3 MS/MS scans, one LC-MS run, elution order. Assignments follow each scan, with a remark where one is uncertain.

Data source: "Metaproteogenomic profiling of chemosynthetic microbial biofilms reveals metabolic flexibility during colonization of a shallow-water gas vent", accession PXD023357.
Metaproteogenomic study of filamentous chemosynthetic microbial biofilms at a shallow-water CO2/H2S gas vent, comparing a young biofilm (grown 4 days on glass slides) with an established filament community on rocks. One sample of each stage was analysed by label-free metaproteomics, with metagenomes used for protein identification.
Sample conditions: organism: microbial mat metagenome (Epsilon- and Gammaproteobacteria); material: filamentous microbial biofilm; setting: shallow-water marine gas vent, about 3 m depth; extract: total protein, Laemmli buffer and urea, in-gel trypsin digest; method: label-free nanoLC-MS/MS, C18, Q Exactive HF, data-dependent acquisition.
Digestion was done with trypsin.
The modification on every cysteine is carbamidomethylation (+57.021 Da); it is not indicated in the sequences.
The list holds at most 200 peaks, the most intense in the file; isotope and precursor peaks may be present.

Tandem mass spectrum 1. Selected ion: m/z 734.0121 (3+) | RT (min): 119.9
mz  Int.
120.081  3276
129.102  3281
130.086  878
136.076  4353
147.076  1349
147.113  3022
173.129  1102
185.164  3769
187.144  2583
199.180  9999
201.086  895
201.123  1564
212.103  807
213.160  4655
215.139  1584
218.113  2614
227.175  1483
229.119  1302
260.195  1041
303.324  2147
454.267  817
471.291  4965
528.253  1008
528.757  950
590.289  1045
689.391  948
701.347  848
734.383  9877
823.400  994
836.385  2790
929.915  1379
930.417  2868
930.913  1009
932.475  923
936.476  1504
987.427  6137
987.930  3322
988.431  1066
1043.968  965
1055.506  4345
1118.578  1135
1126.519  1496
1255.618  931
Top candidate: IIDGMGESTAVGDEGGFAPNLK with a sodium ion in place of a proton (+21.982 Da) (unlocalised)
Conf.: tentative
Fragment annotation: Imm-F (120.081) | y1-H2O (129.102) | y1-NH3 (130.086) | y1 (147.113) | a2 (199.180) | internal-ID-CO (201.123) | internal-PN (212.103) | b2 (227.175) | internal-ID (229.119) | y2 (260.195) | y4-NH3 (454.267) | y4 (471.291) | y6 (689.391) | y19²⁺ (929.915) | y19²⁺+i (930.417) | y19²⁺+2i (930.913) | y9 (932.475) | y20²⁺ (987.427) | y20²⁺+i (987.930) | y20²⁺+2i (988.431) | y21²⁺ (1043.968) | y11 (1126.519)

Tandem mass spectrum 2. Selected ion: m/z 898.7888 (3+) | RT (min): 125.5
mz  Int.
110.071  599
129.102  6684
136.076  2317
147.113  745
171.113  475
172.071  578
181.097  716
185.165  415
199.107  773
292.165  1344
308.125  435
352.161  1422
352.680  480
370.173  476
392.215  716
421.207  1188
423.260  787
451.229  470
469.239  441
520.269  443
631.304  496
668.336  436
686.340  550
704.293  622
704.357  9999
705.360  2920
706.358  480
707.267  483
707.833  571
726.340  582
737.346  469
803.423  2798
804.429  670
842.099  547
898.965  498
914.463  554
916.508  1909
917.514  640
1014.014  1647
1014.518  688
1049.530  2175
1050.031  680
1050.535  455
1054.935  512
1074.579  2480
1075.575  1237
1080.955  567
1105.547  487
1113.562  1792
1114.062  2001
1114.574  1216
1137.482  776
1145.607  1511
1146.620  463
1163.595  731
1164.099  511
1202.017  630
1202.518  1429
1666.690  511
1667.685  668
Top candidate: GNPTVQATVSLSDGTVASAIVPSGASTGK + a sodium ion in place of a proton (+21.982 Da) (site open)
Conf.: tentative
Fragment annotation: y1-H2O (129.102) | y1 (147.113) | internal-VA (171.113) | b2 (172.071) | internal-PT-H2O (181.097) | internal-PT (199.107) | b4-H2O (352.161) | y8²⁺ (352.680) | b4 (370.173) | y4 (392.215) | b5-H2O (451.229) | b5 (469.239) | y6 (520.269) | b7 (668.336) | y8-H2O (686.340) | y8 (704.357) | y8+i (705.360) | y8+2i (706.358) | y9 (803.423) | y9+i (804.429) | y10 (916.508) | y10+i (917.514) | y22²⁺ (1014.014) | y22²⁺+i (1014.518) | y23²⁺ (1049.530) | y23²⁺+i (1050.031) | y23²⁺+2i (1050.535) | y12 (1074.579) | y12+i (1075.575) | y24²⁺ (1113.562) | y24²⁺+i (1114.062) | y13 (1145.607) | y13+i (1146.620)

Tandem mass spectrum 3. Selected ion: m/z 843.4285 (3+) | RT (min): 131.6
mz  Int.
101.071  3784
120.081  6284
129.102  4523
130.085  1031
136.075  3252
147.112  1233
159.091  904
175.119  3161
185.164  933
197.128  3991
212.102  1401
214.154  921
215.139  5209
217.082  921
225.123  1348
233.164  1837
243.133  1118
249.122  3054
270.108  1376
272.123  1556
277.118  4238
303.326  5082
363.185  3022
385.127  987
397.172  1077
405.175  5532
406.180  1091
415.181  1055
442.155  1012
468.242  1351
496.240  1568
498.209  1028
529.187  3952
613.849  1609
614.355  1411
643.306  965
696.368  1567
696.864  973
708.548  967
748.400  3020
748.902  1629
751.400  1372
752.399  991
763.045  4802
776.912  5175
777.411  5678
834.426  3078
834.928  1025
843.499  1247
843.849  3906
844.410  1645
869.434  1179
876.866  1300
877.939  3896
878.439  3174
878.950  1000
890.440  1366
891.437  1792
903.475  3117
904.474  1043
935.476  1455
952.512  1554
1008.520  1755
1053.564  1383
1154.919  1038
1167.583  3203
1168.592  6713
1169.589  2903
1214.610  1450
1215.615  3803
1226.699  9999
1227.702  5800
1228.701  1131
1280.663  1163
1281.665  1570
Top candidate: EIDGVFLSN[Deamidated]GPGDPLILKEEQEK
Conf.: fairly confident
Mass error: -2.3 ppm
Backbone bonds with an ion: 9 of 22
Stretches of unproven order: E1-I2, D3-G4, V5-L7, P11-D13, P14-I16, L17-E22
Fragment annotation: Imm-Q (101.071) | Imm-F (120.081) | y1-H2O (129.102) | y1-NH3 (130.085) | y1 (147.112) | internal-GPG (212.102) | a2 (215.139) | b2-H2O (225.123) | b2 (243.133) | internal-N[Deamidated]GP (270.108) | internal-DGV (272.123) | b4-H2O (397.172) | b4 (415.181) | b5-H2O (496.240) | y10²⁺ (613.849) | y10²⁺+i (614.355) | b6-H2O (643.306) | y13²⁺ (748.400) | y13²⁺+i (748.902) | y14²⁺ (776.912) | y14²⁺+i (777.411) | y15²⁺ (834.426) | y15²⁺+i (834.928) | y16-NH3²⁺ (869.434) | y16²⁺ (877.939) | y16²⁺+i (878.439) | y7 (903.475) | y7+i (904.474) | y10 (1226.699) | y10+i (1227.702) | y10+2i (1228.701)